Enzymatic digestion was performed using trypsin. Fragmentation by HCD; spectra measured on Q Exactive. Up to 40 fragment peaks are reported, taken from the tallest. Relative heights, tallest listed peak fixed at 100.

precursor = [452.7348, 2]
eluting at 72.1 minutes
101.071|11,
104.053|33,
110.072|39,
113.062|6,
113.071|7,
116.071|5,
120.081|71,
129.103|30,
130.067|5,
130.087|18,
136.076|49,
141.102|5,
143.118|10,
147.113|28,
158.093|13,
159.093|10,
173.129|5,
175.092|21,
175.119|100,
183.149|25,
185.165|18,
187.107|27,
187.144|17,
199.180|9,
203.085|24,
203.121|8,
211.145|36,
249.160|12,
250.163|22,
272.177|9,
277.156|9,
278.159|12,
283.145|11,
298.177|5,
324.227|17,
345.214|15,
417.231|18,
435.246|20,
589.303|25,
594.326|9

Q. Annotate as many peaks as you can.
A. y1 147.11; y3 345.21; y5 589.30; b2 203.09; y1-H2O 129.10; y1-NH3 130.09; a2 175.09; M immonium 104.05

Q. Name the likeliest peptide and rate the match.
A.
1. MALPM[Oxidation]PTK (0.99)

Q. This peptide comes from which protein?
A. Disco-interacting protein 2 homolog B-A (dip2ba, Q6NVJ5, Danio rerio), residues 112 to 119; number of other genes with the same peptide: 7.

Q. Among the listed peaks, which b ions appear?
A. b2.

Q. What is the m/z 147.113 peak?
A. m/z 147.113 represents y1, namely the last residue (K), charge 1+.